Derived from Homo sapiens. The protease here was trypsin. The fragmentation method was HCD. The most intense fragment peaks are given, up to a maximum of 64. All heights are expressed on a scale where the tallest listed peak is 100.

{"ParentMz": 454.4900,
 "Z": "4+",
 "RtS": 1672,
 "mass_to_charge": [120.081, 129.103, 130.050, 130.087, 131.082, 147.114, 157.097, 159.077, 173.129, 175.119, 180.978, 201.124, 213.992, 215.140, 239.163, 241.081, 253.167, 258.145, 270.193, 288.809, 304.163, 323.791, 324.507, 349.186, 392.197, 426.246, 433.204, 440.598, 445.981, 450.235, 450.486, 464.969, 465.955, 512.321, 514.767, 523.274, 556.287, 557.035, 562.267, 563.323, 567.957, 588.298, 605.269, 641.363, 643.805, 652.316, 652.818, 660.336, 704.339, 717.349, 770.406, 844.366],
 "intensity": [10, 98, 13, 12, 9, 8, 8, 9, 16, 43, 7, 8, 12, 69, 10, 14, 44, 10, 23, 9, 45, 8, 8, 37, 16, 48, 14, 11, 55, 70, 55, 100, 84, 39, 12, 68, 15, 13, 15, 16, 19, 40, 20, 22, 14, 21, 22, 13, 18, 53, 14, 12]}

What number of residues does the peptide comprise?
A total of 14 residues.

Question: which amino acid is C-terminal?
R (arginine).

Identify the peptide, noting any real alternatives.
LRLEEEARKQEEER
Certainty: confident

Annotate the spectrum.
175.119 is y1 | 304.163 is y2 | 433.204 is y3 | 523.274 is y8^2+ | 349.186 is y8^3+ | 392.197 is y9^3+ | 652.316 is y10^2+ | 567.957 is y13^3+ | 270.193 is b2 | 512.321 is b4 | 641.363 is b5 | 770.406 is b6 | 563.323 is b9^2+ | 643.805 is y10-NH3^2+ | 253.167 is b2-NH3 | 450.235 is precursor-NH3^4+ | 450.486 is precursor-NH3^4+ iso1 | 652.818 is y10^2+ iso1

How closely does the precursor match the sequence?
Theoretical m/z = 454.4893, thus error = +1.5 ppm.

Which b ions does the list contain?
b2, b4, b5, b6 and b9.

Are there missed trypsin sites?
3 in total, after R2, R8 and K9.

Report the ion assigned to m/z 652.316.
The signal at m/z 652.316 is annotated y10^2+: the last 10 residues (EEARKQEEER), charge 2+.